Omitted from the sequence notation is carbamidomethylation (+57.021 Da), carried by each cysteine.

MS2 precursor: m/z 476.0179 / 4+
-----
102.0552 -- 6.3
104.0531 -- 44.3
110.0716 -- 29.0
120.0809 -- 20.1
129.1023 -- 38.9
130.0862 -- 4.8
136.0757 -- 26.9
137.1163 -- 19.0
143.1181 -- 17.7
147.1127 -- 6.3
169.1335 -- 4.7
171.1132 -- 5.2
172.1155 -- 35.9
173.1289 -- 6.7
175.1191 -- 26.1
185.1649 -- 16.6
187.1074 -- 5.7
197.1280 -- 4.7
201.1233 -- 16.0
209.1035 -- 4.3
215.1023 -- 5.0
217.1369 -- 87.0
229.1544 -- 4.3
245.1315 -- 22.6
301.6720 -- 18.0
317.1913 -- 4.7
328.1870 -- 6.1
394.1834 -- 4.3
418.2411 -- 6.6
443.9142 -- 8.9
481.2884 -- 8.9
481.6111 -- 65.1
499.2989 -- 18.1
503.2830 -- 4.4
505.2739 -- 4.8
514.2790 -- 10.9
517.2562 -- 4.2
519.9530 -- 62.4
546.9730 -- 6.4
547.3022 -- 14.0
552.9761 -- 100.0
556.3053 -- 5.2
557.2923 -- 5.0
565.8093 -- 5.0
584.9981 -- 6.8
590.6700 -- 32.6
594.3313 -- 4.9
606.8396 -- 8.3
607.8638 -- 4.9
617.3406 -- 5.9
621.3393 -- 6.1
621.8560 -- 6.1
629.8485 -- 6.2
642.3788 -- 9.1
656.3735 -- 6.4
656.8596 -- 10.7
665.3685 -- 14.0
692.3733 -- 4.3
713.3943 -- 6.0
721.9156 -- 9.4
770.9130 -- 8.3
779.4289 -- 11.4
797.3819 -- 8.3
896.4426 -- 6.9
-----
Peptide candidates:
* MLVDLAKSRGVEAARER | 0.99
PTMs: none
Molecular formula: C79H141N27O25S
Error: +5.9 ppm
Intensity explained: 58%
Bond coverage: 9 of 16
Protein: Glucose-6-phosphate isomerase (GPI, P06744)
Peak assignments:
* 552.9761 = y15+++
* 217.1369 = a2
* 481.6111 = y13+++
* 519.9530 = y14+++
* 104.0531 = imm M
* 590.6700 = y16+++
* 175.1191 = y1
* 245.1315 = b2
* 301.6720 = y5++
* 665.3685 = y12++
* 779.4289 = y14++
* 514.2790 = y4-NH3
* 656.8596 = y12-NH3++
* 721.9156 = y13++
* 443.9142 = y12+++
* 770.9130 = y14-NH3++
* 102.0552 = imm E
* 629.8485 = y11++
* 328.1870 = internal-LVD
* 621.3393 = y11-NH3++
* 713.3943 = y13-NH3++
* 187.1074 = internal-VD-CO
* 557.2923 = y10-NH3++
* 215.1023 = internal-VD
* 565.8093 = y10++

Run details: Sample species: Homo sapiens. The sample: material: cell lysate; method: SILAC, Q Exactive; silac pair: MCF-10A vs MCF-7. Proteins were digested with trypsin. Ion dissociation was performed by HCD.